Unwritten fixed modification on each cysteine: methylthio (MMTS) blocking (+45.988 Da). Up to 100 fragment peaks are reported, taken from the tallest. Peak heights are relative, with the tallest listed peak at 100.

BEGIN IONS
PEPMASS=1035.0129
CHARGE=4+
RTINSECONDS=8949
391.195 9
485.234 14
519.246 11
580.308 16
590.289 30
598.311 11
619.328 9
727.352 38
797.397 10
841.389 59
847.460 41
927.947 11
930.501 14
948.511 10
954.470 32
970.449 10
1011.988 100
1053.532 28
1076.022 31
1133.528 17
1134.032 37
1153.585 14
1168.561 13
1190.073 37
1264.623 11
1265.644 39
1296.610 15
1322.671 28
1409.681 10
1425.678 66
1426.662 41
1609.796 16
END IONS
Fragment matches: 391.195: y3 +ESR, 519.246: y4 +Q, 590.289: y5 +A, 727.352: y6 +H, 841.389: y7 +N, 954.470: y8 +I, 1053.532: y9 +V, 1168.561: y10 +D, 1296.610: y11 +Q, 1425.678: y12 +E, 1609.796: y14 +AI, 927.947: y17++ +SSA, 1011.988: y19++ +PA, 1076.022: y21++ +GA, 1133.528: y22++ +D, 1190.073: y23++ +L, 580.308: b5, 847.460: b8 +GPI, 948.511: b9 +T, 1265.644: b12 +M(ox)GL, 1322.671: b13 +G, 1264.623: b26++, 619.328: b6-H2O, 930.501: b9-H2O, 797.397: b16-H2O++, 485.234: int(PASSAA), 1134.032: y22++ isotope
Assignment: TELVHGPITM(ox)GLGSTTFLDGAPASSAAIEQDVINHAQESR - 99%
Elemental formula: C176H282N50O63S
Monoisotopic mass: 4136.0121 Da
Matched intensity: 90%
Backbone bonds with an ion: 21 of 39
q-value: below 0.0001
Source protein: Uncharacterized protein YHR097C (YHR097C, P38809)
Location: 245-284
Protein's organism: Saccharomyces cerevisiae
Order not fixed by the main ion series: T1-H5, G6-I8, M10-L12, S14-F17, G20-A21, P22-A23, S24-A26, A27-I28, E38-R40

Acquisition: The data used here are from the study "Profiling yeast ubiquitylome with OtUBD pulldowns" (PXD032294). The sample was taken from Saccharomyces cerevisiae. Recorded for this sample: material: whole cell lysate, affinity pulldown eluate; medium: YPD; time: mid-exponential phase. Protein cleavage by trypsin. Acquired on Q Exactive.